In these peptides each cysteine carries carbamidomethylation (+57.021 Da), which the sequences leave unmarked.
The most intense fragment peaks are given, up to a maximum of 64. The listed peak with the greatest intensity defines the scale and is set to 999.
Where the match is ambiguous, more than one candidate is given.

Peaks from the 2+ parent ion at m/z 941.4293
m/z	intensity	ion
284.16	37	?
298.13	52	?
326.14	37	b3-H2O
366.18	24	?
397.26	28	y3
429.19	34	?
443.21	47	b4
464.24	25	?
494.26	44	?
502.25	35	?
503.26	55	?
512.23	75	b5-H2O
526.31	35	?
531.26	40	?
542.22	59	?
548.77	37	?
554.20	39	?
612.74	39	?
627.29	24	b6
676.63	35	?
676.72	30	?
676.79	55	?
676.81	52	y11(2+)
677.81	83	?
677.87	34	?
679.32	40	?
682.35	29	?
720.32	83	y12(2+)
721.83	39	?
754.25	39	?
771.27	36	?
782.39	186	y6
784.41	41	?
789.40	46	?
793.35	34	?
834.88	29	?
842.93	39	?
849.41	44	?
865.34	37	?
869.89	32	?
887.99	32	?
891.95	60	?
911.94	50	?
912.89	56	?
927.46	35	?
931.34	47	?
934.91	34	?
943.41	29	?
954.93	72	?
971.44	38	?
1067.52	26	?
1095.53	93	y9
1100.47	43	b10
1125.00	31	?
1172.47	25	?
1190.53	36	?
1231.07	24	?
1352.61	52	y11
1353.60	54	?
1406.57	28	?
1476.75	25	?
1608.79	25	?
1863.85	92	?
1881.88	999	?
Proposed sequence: EVN(deam)VSPCPTDPCQLHK
Probability correct: 0.75
Not ruled out: something else 0.25
Neutral mass: 1880.844 Da

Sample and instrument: Biological source: Mus musculus. Conditions of this sample: material: sperm from caudal epididymis; time: 8 weeks old; multiplexed genotypes: Tmem232 knockout and wild type. Proteins were cut into peptides with trypsin. Acquisition instrument: timsTOF Pro. Charge deconvolution was applied to those fragments whose charge was readable.